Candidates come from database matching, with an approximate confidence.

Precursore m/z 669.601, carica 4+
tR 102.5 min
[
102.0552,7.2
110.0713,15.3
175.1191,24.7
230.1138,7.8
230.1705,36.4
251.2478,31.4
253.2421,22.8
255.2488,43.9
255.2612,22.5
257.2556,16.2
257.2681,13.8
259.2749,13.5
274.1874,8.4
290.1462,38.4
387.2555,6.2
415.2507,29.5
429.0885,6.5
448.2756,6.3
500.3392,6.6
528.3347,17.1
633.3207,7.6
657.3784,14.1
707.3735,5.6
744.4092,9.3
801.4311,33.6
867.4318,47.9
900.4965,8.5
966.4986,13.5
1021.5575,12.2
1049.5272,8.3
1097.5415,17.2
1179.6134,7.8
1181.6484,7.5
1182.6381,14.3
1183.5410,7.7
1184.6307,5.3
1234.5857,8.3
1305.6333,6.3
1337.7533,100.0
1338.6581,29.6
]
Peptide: [TMT6plex]-GQLESGVTQLQAHMVPHTEEVR
Reliability: firm
Molecular formula: C111[13C]4H188N33[15N]O37S; Explained intensity: 42%; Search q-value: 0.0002; Protein match: Apolipoprotein A-IV (A0A3Q2CTA7); Protein positions: 163-184; Protein's organism: Cyprinodon variegatus
Interpreted peaks:
| m/z | ion |
|---|---|
| 102.0552 | Imm-E |
| 110.0713 | Imm-H |
| 175.1191 | y1 |
| 230.1705 | tag ion |
| 274.1874 | y2 |
| 387.2555 | a2 |
| 415.2507 | b2 |
| 500.3392 | a3 |
| 528.3347 | b3 |
| 633.3207 | y5 |
| 657.3784 | b4 |
| 744.4092 | b5 |
| 801.4311 | b6 |
| 867.4318 | y7 |
| 900.4965 | b7 |
| 966.4986 | y8 |
| 1097.5415 | y9 |
| 1305.6333 | y11 |

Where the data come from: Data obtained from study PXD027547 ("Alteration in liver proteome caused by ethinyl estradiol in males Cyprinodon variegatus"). Derived from Cyprinodon variegatus. Conditions of this sample: run type: fraction series; material: liver; sex: male; TMT mix: 5 ethinyl estradiol 100 ng/L pools and 5 solvent control (DMSO) pools; time: 7 days exposure. The protease here was trypsin. For these measurements the instrument was LTQ Orbitrap Elite.